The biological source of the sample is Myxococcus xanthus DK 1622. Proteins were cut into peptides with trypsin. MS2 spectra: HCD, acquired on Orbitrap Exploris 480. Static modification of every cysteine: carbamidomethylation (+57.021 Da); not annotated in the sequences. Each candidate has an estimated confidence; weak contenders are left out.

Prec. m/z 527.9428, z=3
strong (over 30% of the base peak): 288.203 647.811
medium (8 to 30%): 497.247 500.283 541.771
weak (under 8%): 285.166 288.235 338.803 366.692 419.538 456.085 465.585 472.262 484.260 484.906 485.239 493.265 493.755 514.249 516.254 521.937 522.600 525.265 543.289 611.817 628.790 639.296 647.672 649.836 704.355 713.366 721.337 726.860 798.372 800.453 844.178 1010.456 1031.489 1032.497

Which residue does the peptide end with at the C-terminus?
Arginine (R).

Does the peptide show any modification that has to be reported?
No modifications to list.

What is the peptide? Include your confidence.
GARPDVNTRDPDIR [0.99]

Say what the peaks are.
ion	m/z
y2	288.20
y4	500.28
y8++	493.76
y9++	543.29
b3	285.17
b5	497.25
b9++	484.26
b10++	541.77
b12++	647.81
b13++	704.36
y8-NH3++	485.24
b12-NH3++	639.30
prec-H2O+++	521.94

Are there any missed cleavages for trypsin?
missed=1; after R9.

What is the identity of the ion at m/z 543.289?
m/z 543.289 is assigned as y9++, that is, the last 9 residues (VNTRDPDIR), charge 2+.

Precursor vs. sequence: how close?
The mass error is +2.9 ppm, as the calculated m/z is 527.9412.

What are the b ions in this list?
b3, b5, b9, b10, b12 and b13.